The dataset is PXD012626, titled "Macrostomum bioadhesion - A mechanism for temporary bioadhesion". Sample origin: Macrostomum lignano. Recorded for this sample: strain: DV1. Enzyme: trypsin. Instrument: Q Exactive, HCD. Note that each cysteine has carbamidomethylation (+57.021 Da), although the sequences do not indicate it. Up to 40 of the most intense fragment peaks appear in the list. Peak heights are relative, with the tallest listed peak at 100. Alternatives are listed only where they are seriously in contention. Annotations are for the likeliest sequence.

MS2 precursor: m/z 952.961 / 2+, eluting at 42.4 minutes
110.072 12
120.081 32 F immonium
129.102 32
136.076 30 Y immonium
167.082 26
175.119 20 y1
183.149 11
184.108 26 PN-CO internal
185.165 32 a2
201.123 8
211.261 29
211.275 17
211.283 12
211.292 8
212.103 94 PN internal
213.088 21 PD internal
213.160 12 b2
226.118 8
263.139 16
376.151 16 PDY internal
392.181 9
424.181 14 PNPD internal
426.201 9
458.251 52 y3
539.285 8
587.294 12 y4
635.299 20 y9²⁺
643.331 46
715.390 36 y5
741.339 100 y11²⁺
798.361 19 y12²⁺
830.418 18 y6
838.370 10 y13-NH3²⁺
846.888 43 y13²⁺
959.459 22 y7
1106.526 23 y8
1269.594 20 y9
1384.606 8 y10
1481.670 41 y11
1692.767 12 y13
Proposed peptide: VIPNPDYFEDKEPWR [near certain, 99%]
Mods: none
Elemental formula: C89H125N21O26
Monoisotopic mass: 1903.9105 Da